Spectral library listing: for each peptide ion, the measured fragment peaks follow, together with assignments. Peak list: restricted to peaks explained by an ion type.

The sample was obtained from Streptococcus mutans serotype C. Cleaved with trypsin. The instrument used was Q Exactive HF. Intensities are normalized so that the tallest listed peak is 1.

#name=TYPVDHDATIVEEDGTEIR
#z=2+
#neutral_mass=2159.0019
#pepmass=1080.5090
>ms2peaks
175.119 0.116 y1 / 237.123 0.507 a2 / 253.093 0.132 internal DH / 265.118 0.121 b2 / 288.203 0.271 y2 / 312.156 0.313 internal PVD / 368.119 0.118 internal DHD / 449.213 0.079 internal PVDH / 564.239 0.385 internal PVDHD / 575.314 0.844 y5 /
690.336 0.083 y6 / 819.383 0.133 y7 / 850.396 0.100 y15++ / 939.442 0.072 y17-H2O++ / 948.450 1.000 y17++ / 1047.488 0.490 y9 / 1160.568 0.321 y10 / 1261.633 0.509 y11 / 1332.660 0.610 y12 / 1447.684 0.529 y13
Conf.: secure

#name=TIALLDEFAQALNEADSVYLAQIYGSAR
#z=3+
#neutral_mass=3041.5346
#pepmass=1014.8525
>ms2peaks
215.139 0.191 b2 / 244.093 0.116 internal NE / 246.156 0.055 y2 / 249.161 0.070 internal YL-CO / 277.155 0.070 internal YL / 286.176 0.360 b3 / 315.131 0.068 internal NEA / 333.188 0.076 y3 / 371.266 0.051 a4 / 381.249 0.105 b4-H2O /
390.209 0.310 y4 / 399.260 0.172 b4 / 430.157 0.061 internal NEAD / 494.332 0.063 b5-H2O / 512.342 0.070 b5 / 553.272 0.435 y5 / 666.358 0.254 y6 / 738.396 0.055 b7-H2O / 756.412 0.072 b7 / 794.415 0.399 y7 /
865.452 0.707 y8 / 885.472 0.075 b8-H2O / 956.503 0.061 b9-H2O / 974.515 0.081 b9 / 978.535 0.469 y9 / 1102.567 0.052 b10 / 1141.599 1.000 y10 / 1173.618 0.152 b11 / 1240.665 0.118 y11 / 1327.697 0.156 y12 /
1442.731 0.165 y13 / 1513.767 0.141 y14
Conf.: secure

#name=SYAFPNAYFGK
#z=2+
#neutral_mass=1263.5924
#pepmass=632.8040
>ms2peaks
120.081 0.452 immonium F / 129.102 0.268 y1-H2O / 130.086 0.061 y1-NH3 / 136.076 0.293 immonium Y / 186.123 0.328 y2-H2O / 204.133 0.082 y2 / 212.103 0.053 internal PN / 223.107 1.000 a2 / 251.102 0.693 b2 / 283.140 0.238 internal PNA /
322.140 0.270 b3 / 351.204 0.052 y3 / 514.265 0.070 y4 / 796.396 0.503 y7 / 943.471 0.052 y8 / 1014.502 0.069 y9
Conf.: secure